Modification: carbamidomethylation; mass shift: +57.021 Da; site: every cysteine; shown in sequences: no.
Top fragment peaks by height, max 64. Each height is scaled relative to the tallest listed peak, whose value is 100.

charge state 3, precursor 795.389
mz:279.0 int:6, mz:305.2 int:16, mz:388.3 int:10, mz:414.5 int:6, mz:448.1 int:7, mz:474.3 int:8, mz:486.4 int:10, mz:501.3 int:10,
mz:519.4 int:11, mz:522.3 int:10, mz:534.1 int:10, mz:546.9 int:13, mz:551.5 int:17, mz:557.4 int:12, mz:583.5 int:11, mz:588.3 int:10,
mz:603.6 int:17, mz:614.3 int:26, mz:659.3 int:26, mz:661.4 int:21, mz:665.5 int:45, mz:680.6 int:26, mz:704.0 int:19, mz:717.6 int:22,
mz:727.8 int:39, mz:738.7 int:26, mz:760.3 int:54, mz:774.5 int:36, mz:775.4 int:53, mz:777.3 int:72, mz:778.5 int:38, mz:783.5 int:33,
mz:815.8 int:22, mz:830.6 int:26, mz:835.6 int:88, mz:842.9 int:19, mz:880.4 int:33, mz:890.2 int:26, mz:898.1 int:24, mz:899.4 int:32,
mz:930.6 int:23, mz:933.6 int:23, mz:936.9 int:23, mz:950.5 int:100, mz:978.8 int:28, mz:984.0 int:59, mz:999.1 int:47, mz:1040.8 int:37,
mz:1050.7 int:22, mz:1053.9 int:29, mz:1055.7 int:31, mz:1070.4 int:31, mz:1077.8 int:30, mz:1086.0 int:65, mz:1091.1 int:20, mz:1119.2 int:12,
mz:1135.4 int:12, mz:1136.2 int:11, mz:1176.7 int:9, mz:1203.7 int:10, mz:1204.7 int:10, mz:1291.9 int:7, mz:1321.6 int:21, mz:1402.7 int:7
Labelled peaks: 388.3 = y(4) | 551.5 = y(5) +Y | 665.5 = y(6) +N | 835.6 = y(8) +GL | 950.5 = y(9) +D | 984.0 = y(18)²⁺ | 1040.8 = y(19)²⁺ +I | 305.2 = b(2) +[+26.0157]-YD | 519.4 = b(4) +IT | 1321.6 = b(11) | 661.4 = b(11)²⁺ | 775.4 = b(13)²⁺ +LD | 999.1 = b(17)²⁺ | 1055.7 = b(18)²⁺ +L | 1091.1 = b(19)²⁺ +A | 501.3 = b(4)-H2O | 614.3 = b(5)-H2O | 933.6 = y(17)²⁺ or y(9)-NH3
Possible identities:
1. [+26.0157]-YDITIEKDSDDLDGLNYLAGK (70%)
2. other (30%)
Observed mass: 2383.145 Da

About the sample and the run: Species of origin: Staphylococcus aureus subsp. aureus str. Newman. Sample details: strain: Newman; material: cells; medium: chemically defined medium without methionine; treatment: methionine addition after methionine deprivation; dose: 10 mM methionine. Digestion protease: trypsin. Fragments were measured at unit resolution, so match them within 0.5 m/z.